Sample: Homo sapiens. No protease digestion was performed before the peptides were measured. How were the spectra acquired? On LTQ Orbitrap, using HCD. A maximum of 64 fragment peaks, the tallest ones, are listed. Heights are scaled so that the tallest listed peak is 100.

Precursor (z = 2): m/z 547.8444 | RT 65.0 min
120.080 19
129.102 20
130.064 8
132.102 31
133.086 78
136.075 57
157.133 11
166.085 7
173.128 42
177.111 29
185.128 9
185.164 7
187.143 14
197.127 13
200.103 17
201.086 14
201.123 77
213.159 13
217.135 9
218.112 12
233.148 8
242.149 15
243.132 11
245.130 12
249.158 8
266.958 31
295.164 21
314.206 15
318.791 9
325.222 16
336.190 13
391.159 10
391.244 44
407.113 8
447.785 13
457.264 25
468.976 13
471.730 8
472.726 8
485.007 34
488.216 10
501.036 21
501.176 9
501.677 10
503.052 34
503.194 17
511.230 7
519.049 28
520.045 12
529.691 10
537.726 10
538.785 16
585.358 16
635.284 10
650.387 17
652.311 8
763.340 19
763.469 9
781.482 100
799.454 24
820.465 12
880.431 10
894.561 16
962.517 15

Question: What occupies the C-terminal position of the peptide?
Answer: That is leucine or isoleucine (L/I).

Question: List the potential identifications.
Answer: SLLPVKPVEI [secure, 99%]

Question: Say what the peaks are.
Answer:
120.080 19 unknown
129.102 20 unknown
130.064 8 unknown
132.102 31 y1
133.086 78 unknown
136.075 57 unknown
157.133 11 unknown
166.085 7 unknown
173.128 42 a2
177.111 29 unknown
185.128 9 unknown
185.164 7 unknown
187.143 14 unknown
197.127 13 unknown
200.103 17 unknown
201.086 14 unknown
201.123 77 b2
213.159 13 unknown
217.135 9 unknown
218.112 12 unknown
233.148 8 unknown
242.149 15 unknown
243.132 11 y2-H2O
245.130 12 unknown
249.158 8 unknown
266.958 31 unknown
295.164 21 unknown
314.206 15 b3
318.791 9 unknown
325.222 16 internal-PVK
336.190 13 unknown
391.159 10 unknown
391.244 44 y7(2+)
407.113 8 unknown
447.785 13 y8(2+)
457.264 25 y4
468.976 13 unknown
471.730 8 unknown
472.726 8 unknown
485.007 34 unknown
488.216 10 unknown
501.036 21 unknown
501.176 9 unknown
501.677 10 unknown
503.052 34 unknown
503.194 17 unknown
511.230 7 unknown
519.049 28 unknown
520.045 12 unknown
529.691 10 unknown
537.726 10 unknown
538.785 16 unknown
585.358 16 y5
635.284 10 unknown
650.387 17 internal-PVKPVE
652.311 8 unknown
763.340 19 unknown
763.469 9 y7-H2O
781.482 100 y7
799.454 24 unknown
820.465 12 unknown
880.431 10 unknown
894.561 16 y8
962.517 15 unknown

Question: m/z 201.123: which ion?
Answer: The peak at m/z 201.123 is the ion b2, which here means the first 2 residues (SL), charge 1+.

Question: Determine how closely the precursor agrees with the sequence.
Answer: That is an error of -0.4 ppm, since the calculated m/z is 547.8446.